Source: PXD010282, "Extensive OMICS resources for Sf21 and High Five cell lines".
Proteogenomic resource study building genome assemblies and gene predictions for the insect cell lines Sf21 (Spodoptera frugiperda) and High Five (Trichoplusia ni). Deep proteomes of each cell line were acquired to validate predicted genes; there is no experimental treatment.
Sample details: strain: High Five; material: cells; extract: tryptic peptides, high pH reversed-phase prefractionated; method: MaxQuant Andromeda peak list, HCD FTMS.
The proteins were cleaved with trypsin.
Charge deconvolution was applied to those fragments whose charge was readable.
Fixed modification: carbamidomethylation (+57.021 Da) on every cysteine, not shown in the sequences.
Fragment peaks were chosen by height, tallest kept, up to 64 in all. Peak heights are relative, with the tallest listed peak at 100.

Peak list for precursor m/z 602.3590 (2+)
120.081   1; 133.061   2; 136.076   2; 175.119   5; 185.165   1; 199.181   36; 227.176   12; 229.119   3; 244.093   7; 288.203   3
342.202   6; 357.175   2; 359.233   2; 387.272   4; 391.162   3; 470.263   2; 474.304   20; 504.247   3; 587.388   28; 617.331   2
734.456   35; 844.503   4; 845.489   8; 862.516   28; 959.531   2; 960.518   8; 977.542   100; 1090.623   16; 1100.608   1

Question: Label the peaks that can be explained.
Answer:
| m/z | ion |
|---|---|
| 120.08 | immonium F |
| 175.12 | y1+ |
| 199.18 | a2+ |
| 227.18 | b2+ |
| 229.12 | LD internal |
| 244.09 | DQ internal |
| 288.20 | y2+ |
| 342.20 | b3+ |
| 357.18 | LDQ internal |
| 387.27 | y3+ |
| 391.16 | DQF internal |
| 470.26 | b4+ |
| 474.30 | y4+ |
| 504.25 | LDQF internal |
| 587.39 | y5+ |
| 617.33 | b5+ |
| 734.46 | y6+ |
| 844.50 | y7-H2O+ |
| 845.49 | y7-NH3+ |
| 862.52 | y7+ |
| 959.53 | y8-H2O+ |
| 960.52 | y8-NH3+ |
| 977.54 | y8+ |
| 1090.62 | y9+ |

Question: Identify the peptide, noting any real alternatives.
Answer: {"LLDQFLSVLR": "confident, 99%"}

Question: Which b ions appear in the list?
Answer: b2, b3, b4 and b5.

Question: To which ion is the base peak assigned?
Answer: Peak at m/z 977.542, assigned y8+: the last 8 residues (DQFLSVLR), charge 1+.

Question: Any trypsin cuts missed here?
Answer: No missed sites.